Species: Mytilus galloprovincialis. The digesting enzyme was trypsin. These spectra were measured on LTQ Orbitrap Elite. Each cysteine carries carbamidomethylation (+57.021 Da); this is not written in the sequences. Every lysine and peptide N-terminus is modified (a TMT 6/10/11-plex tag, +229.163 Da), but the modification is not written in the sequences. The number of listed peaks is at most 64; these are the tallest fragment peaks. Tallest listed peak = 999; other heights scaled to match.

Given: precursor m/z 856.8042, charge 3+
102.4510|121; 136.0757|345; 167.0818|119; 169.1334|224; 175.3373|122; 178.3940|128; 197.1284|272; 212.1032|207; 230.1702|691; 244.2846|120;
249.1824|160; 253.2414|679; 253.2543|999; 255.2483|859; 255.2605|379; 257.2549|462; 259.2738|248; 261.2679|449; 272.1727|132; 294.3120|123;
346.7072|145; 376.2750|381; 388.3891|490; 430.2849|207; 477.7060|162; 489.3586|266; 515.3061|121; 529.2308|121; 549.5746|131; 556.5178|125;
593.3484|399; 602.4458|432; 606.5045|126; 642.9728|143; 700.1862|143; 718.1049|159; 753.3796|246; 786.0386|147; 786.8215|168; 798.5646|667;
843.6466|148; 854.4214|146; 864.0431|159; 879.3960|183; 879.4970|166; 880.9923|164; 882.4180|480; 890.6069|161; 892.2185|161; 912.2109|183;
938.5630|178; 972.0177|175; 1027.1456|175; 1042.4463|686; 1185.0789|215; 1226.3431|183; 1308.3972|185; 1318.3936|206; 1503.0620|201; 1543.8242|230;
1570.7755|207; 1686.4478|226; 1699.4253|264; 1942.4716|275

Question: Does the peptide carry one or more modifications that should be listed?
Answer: No modification to report.

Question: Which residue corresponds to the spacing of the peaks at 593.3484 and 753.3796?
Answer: Delta = 160.0312; match: cysteine (C) with carbamidomethylation (residue mass 160.0306).

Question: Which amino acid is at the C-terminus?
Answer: Residue: lysine (K).

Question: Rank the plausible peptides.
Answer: TVYCECPNYGAIIPVLLK
Match probability: 0.99
Could also be: none in contention

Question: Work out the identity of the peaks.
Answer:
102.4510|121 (n/a); 136.0757|345 (immonium Y); 167.0818|119 (n/a); 169.1334|224 (n/a); 175.3373|122 (n/a); 178.3940|128 (n/a); 197.1284|272 (n/a); 212.1032|207 (n/a); 230.1702|691 (whole tag); 244.2846|120 (n/a);
249.1824|160 (n/a); 253.2414|679 (n/a); 253.2543|999 (n/a); 255.2483|859 (n/a); 255.2605|379 (n/a); 257.2549|462 (n/a); 259.2738|248 (n/a); 261.2679|449 (n/a); 272.1727|132 (n/a); 294.3120|123 (n/a);
346.7072|145 (n/a); 376.2750|381 (y(1)); 388.3891|490 (n/a); 430.2849|207 (b(2)); 477.7060|162 (n/a); 489.3586|266 (y(2)); 515.3061|121 (n/a); 529.2308|121 (n/a); 549.5746|131 (n/a); 556.5178|125 (n/a);
593.3484|399 (b(3)); 602.4458|432 (y(3)); 606.5045|126 (n/a); 642.9728|143 (n/a); 700.1862|143 (n/a); 718.1049|159 (n/a); 753.3796|246 (b(4)); 786.0386|147 (n/a); 786.8215|168 (n/a); 798.5646|667 (y(5));
843.6466|148 (n/a); 854.4214|146 (a(5)); 864.0431|159 (n/a); 879.3960|183 (n/a); 879.4970|166 (n/a); 880.9923|164 (n/a); 882.4180|480 (b(5)); 890.6069|161 (n/a); 892.2185|161 (n/a); 912.2109|183 (n/a);
938.5630|178 (n/a); 972.0177|175 (n/a); 1027.1456|175 (n/a); 1042.4463|686 (b(6)); 1185.0789|215 (n/a); 1226.3431|183 (n/a); 1308.3972|185 (n/a); 1318.3936|206 (n/a); 1503.0620|201 (n/a); 1543.8242|230 (n/a);
1570.7755|207 (n/a); 1686.4478|226 (n/a); 1699.4253|264 (n/a); 1942.4716|275 (n/a)

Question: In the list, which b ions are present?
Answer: b2, b3, b4, b5 and b6.

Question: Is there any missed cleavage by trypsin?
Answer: None.